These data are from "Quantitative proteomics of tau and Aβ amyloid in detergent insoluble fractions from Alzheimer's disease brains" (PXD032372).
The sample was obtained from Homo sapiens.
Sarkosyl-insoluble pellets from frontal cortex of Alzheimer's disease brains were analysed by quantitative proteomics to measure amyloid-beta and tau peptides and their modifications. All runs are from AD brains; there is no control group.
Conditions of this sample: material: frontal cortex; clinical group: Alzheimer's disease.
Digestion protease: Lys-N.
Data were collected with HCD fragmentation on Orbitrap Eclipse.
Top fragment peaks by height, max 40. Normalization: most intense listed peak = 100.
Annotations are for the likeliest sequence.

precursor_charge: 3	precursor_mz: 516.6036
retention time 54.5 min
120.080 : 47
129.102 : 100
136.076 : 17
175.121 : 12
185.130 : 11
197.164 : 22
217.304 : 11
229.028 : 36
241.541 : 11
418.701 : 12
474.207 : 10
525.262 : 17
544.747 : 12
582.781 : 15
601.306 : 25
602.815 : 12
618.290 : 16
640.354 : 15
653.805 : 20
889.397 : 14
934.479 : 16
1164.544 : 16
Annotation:
120.080	imm. F
525.262	y8(2+)
582.781	y9(2+)
601.306	b10(2+)
618.290	y10(2+)
640.354	y5
653.805	y11(2+)
934.479	y7
1164.544	y9
Call: KLAAN[+0.9840]DFFRHQLS, probability 0.98
Formula: C70H106N20O20
Matched intensity: 40%
Bond coverage: 7 of 12
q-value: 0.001
From protein: Mitochondrial glutamate carrier 1 (SLC25A22, Q9H936)
Position in protein: 83-95
Protein's organism: Homo sapiens